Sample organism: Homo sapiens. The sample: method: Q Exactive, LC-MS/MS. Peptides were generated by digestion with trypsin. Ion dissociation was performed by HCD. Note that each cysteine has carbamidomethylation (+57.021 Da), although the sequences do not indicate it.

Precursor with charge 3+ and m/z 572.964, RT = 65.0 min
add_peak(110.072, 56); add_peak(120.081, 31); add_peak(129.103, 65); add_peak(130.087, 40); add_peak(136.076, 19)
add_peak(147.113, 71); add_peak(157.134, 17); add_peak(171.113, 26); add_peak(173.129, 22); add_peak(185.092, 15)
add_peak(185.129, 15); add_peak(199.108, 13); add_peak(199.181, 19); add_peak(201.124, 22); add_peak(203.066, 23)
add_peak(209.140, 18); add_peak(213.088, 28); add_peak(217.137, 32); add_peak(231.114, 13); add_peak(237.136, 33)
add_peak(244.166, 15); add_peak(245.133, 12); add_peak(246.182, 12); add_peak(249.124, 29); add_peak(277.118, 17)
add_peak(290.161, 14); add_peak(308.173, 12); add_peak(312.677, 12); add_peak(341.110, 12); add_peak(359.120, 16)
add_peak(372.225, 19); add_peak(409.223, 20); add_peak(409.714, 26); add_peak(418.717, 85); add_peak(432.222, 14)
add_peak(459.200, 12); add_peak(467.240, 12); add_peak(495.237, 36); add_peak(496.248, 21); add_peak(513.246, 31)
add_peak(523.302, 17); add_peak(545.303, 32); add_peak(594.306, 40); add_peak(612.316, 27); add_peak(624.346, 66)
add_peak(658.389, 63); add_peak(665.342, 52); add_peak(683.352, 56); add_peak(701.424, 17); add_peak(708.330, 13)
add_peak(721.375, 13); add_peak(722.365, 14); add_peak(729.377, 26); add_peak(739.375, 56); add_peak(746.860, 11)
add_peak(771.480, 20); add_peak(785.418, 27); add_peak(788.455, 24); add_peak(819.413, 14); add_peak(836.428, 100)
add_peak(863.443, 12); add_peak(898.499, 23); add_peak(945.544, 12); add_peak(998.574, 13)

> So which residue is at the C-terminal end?
Lysine (K).

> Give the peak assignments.
ion	m/z
y1	147.113
y4	523.302
y5	624.346
y5++	312.677
y6	739.375
y7	836.428
y7++	418.717
b2	277.118
b4	513.246
b5	612.316
b6	683.352
y1-H2O	129.103
y1-NH3	130.087
y7-H2O++	409.714
y14-H2O++	785.418
b4-H2O	495.237
b5-H2O	594.306
b6-H2O	665.342
b8-H2O	863.443
b8-H2O++	432.222
a2	249.124
int(VA)	171.113
int(PD-CO)	185.092
int(PT)	199.108
int(VH-CO)	209.140
int(PD)	213.088
int(VH)	237.136
int(HVA)	308.173
imm H	110.072
imm F	120.081
imm Y	136.076

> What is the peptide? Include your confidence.
EFVHVAPTPDTYRGK
Confidence in the match: 0.99

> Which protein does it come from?
Ethanolamine-phosphate phospho-lyase (ETNPPL, Q8TBG4), residues 163 to 177.

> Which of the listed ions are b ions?
b2, b4, b5 and b6.

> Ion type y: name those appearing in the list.
y1, y4, y5, y6 and y7.

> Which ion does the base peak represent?
The peak at m/z 836.428 is assigned to y7, which represents the last 7 residues (PDTYRGK), charge 1+.